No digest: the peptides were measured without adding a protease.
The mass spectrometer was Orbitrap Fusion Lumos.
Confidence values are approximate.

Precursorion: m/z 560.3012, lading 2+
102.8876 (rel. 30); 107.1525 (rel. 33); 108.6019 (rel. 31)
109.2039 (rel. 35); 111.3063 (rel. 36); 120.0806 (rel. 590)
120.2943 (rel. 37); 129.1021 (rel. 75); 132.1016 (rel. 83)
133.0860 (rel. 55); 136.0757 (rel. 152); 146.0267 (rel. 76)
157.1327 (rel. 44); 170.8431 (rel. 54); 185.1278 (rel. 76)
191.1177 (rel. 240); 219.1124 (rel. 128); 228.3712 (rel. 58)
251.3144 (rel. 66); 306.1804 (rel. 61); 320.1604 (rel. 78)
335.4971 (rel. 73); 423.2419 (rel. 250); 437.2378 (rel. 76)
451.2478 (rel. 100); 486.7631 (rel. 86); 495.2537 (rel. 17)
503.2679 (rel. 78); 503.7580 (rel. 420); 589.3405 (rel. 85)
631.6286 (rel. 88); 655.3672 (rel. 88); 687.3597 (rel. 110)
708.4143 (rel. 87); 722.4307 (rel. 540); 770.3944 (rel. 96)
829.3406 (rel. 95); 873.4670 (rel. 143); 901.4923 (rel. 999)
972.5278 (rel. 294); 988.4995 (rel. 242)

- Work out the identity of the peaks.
  132.10 is y1, 687.36 is y5, 901.49 is y7, 451.25 is y7^2, 972.53 is y8, 486.76 is y8^2, 219.11 is b2, 320.16 is b3, 589.34 is b5, 873.47 is b7, 437.24 is b7^2, 988.50 is b8, 191.12 is a2, 120.08 is imm(F)

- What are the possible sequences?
  FATIRFHDL
Reliability: confident
Other candidates: -

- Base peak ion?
  m/z 901.4923 represents y7, namely the last 7 residues (TIRFHDL), charge 1+.

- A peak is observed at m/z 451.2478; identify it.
  m/z 451.2478: y7^2, the last 7 residues (TIRFHDL), charge 2+.

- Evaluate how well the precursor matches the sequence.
  The computed m/z is 560.3009; the error is therefore +0.5 ppm.